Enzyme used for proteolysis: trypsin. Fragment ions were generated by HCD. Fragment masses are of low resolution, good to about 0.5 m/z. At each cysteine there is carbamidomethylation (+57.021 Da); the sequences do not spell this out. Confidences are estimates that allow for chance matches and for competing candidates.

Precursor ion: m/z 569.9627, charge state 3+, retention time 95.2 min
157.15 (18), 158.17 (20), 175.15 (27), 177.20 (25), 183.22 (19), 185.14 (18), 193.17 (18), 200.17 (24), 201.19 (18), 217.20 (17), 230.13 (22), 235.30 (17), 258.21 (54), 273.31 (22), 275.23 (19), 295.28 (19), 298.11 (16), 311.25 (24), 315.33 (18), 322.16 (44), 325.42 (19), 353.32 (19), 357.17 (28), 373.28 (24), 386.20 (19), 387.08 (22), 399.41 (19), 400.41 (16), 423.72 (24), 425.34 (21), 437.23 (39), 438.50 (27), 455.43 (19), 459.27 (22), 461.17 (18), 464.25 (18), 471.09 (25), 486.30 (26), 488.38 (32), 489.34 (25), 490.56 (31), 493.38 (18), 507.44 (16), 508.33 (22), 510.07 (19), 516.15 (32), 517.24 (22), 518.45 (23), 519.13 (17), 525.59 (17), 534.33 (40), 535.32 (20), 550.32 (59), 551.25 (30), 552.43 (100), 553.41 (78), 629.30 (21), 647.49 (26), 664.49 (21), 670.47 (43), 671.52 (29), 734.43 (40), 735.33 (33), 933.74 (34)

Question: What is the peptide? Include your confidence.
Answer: FGLSEIQAQAILDM(+15.99)R [confident]

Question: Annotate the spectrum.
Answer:
550.32  y4+
322.16  y2+
734.43  y6+
534.33  b5+
437.23  y3+
175.15  y1+
647.49  b6+
177.20  a2+
158.17  y1-NH3+
157.15  y1-H2O+

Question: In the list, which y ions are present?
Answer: y1, y2, y3, y4 and y6.

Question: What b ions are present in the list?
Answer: b5 and b6.